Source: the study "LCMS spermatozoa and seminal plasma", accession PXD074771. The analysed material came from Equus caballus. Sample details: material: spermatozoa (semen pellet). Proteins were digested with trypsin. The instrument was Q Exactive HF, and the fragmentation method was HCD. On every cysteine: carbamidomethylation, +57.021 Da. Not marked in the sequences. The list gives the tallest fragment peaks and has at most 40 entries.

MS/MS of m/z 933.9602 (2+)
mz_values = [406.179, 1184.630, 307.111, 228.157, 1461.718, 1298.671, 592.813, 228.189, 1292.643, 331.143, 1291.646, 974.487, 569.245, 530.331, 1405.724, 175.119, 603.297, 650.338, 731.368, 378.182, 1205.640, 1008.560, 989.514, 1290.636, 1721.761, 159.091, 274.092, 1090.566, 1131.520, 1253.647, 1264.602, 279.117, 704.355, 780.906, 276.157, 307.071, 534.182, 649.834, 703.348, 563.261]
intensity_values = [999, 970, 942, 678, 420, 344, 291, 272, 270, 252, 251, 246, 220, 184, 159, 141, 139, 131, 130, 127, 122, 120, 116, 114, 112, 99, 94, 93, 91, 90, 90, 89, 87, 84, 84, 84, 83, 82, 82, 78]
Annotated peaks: 276.157: y2 +EK, 603.297: y5 +PTE, 974.487: y8 +TNR, 1184.630: y10 +PL, 592.813: y10^2, 1298.671: y11 +N, 649.834: y11^2, 1461.718: y12 +Y, 731.368: y12^2, 780.906: y13^2 +V, 307.111: b2 +[Formyl]-FM, 406.179: b3 +V, 569.245: b4 +Y, 1264.602: b10, 279.117: a2, 378.182: a3, 650.338: y11^2 isotope
Matches:
#1 [Formyl]-FMVYNPLTNRPTEEK (probable, 85%)
Modifications: formylation on the N-terminus | Formula: C83H127N21O26S | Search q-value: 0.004 | Taxon: Equus caballus | Residues whose order the peaks leave open: F1-M2, P6-L7, T8-R10, P11-E13, E14-K15